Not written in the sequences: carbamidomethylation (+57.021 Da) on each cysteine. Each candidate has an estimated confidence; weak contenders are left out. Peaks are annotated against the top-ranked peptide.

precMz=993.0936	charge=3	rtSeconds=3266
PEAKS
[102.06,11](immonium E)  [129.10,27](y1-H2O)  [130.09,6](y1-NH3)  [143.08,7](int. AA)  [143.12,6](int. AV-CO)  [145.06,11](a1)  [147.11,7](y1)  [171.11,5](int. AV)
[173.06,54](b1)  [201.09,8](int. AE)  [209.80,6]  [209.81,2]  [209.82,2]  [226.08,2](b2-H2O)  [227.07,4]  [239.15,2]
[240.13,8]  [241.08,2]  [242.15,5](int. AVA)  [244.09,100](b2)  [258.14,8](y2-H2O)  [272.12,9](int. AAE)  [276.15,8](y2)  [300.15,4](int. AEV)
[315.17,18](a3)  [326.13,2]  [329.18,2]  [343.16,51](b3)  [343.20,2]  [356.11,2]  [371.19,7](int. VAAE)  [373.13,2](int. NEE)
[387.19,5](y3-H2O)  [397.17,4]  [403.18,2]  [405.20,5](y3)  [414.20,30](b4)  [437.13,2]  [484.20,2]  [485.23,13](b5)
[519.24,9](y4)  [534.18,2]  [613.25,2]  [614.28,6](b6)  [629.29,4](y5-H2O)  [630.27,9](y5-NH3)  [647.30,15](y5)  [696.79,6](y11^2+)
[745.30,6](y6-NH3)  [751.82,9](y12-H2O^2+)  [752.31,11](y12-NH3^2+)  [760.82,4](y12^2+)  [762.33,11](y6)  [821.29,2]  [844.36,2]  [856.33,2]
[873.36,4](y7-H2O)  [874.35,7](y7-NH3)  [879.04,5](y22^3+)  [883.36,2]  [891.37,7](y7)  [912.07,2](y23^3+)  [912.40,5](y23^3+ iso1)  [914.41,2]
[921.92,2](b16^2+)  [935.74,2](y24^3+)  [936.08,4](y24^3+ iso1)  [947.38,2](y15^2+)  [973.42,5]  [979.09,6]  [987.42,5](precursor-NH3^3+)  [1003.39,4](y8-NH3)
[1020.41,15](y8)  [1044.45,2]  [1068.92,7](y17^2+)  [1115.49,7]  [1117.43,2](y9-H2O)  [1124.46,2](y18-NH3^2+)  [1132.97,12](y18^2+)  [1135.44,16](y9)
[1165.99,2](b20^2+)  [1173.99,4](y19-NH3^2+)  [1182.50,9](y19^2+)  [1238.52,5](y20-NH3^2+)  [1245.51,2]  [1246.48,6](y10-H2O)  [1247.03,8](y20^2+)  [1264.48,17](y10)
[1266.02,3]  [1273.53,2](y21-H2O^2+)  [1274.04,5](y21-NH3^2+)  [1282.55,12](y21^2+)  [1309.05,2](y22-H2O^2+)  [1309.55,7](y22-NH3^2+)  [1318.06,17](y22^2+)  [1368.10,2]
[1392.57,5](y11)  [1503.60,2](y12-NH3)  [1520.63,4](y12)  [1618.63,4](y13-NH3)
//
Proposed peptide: (carb)-EAVAAEVKNEEEDQKEDEEDQNEEK
Match probability: 99%
Calculated mass: 2976.2592 Da
Share of listed intensity explained: 90%
Organism: Homo sapiens
Residues the ladder does not order: N9-E10, E11-D13

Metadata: The biological source of the sample is Homo sapiens. Experimental condition: material: T lymphocyte nuclei; extract: TiO2 phosphopeptide enrichment; silac mix: resting vs IL-2 stimulated 5 min. The digestion used trypsin. The data were collected using HCD fragmentation.